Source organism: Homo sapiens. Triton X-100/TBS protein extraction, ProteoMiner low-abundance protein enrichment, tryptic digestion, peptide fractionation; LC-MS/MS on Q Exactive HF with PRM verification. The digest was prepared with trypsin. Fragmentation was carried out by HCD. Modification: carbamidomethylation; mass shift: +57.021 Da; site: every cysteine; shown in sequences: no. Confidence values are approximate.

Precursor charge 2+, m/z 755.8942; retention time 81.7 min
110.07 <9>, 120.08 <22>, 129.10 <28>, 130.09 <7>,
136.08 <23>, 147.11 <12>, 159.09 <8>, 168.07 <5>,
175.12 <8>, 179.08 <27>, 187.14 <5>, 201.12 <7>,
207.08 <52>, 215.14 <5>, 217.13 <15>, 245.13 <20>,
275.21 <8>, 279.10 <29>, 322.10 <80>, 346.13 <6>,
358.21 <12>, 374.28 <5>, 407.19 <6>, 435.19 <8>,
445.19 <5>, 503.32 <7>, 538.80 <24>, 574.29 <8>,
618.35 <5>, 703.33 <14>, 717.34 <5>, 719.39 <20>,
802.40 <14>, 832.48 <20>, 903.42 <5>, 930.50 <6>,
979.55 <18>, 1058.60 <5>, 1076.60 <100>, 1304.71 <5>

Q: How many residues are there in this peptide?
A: Residues: 12.

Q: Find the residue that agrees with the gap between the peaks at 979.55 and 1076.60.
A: The spacing of 97.05 matches proline (P), whose residue mass is 97.05.

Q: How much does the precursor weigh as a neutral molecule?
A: 1509.774 Da, the result of (m/z minus 1.00728) times 2.

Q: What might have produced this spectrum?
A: [Carbamyl]-YDLPFITDEVKK
Assignment confidence: 99%

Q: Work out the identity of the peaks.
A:
120.08,imm(F)
129.10,y1-H2O+
130.09,y1-NH3+
136.08,imm(Y)
147.11,y1+
179.08,a1+
187.14,internal-IT-CO
207.08,b1+
215.14,internal-IT
217.13,internal-PF-CO
245.13,internal-PF
275.21,y2+
322.10,b2+
346.13,internal-TDE
358.21,internal-LPF
374.28,y3+
407.19,a3+
435.19,b3+
445.19,internal-TDEV
503.32,y4+
538.80,y9++
574.29,internal-PFITD
618.35,y5+
703.33,internal-PFITDE
719.39,y6+
832.48,y7+
979.55,y8+
1058.60,y9-H2O+
1076.60,y9+
1304.71,y11+

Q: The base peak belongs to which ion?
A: The ion at m/z 1076.60 is y9+, corresponding to the last 9 residues (PFITDEVKK), charge 1+.